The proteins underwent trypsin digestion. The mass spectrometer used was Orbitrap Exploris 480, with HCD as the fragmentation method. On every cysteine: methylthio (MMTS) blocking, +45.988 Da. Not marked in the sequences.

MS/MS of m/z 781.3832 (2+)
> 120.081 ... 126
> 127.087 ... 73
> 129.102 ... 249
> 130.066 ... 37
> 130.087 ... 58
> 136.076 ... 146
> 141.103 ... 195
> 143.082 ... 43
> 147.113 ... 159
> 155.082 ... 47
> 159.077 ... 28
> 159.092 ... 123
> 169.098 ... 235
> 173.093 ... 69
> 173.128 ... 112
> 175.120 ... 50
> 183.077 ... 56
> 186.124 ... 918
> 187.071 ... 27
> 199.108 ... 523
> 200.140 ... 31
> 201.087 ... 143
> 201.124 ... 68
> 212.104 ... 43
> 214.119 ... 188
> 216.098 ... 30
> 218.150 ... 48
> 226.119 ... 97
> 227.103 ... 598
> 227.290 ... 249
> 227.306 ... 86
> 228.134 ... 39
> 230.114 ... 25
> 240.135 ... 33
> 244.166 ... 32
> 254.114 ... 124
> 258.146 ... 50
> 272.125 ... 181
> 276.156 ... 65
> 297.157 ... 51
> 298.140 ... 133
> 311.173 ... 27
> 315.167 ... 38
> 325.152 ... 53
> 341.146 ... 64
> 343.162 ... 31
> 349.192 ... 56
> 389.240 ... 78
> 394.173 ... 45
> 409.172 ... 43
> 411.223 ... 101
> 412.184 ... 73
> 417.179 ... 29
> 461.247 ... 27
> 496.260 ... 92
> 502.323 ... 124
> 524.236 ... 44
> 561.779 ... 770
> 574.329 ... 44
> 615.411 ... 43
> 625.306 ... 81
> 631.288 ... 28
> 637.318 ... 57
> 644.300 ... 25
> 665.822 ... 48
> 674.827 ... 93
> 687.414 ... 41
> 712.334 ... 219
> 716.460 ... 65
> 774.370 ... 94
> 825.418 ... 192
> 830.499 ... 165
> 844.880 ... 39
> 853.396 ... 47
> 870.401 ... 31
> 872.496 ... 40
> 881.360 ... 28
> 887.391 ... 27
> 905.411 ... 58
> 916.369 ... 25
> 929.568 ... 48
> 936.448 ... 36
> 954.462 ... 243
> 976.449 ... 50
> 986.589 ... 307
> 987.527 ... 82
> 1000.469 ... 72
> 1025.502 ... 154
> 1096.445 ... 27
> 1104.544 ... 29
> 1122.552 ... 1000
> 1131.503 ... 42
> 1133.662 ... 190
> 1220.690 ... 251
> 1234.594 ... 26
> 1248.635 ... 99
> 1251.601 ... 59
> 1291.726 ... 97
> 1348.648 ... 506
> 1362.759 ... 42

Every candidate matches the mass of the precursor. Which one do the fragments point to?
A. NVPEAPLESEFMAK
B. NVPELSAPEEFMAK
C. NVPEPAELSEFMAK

Answer: C
Matched b and y ion counts: 14 for A, 12 for B and 16 for C.

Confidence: 99%
Fragment matches: 120.081 [F immonium]; 129.102 [y1-H2O]; 130.087 [y1-NH3]; 141.103 [PA-CO internal]; 147.113 [y1]; 169.098 [PA internal]; 173.093 [AE-CO internal]; 183.077 [AE-H2O internal]; 186.124 [a2]; 199.108 [PE-CO internal]; 200.140 [y2-H2O]; 201.087 [AE internal]; 201.124 [y2-NH3]; 214.119 [b2]; 218.150 [y2]; 227.103 [PE internal]; 298.140 [EPA internal]; 311.173 [b3]; 349.192 [y3]; 411.223 [PAEL internal]; 496.260 [y4]; 524.236 [PEPAE internal]; 561.779 [y10 2+]; 625.306 [y5]; 637.318 [PEPAEL internal]; 665.822 [y12-H2O 2+]; 674.827 [y12 2+]; 712.334 [y6]; 825.418 [y7]; 936.448 [y8-H2O]; 954.462 [y8]; 1025.502 [y9]; 1104.544 [y10-H2O]; 1122.552 [y10]; 1251.601 [y11]; 1348.648 [y12]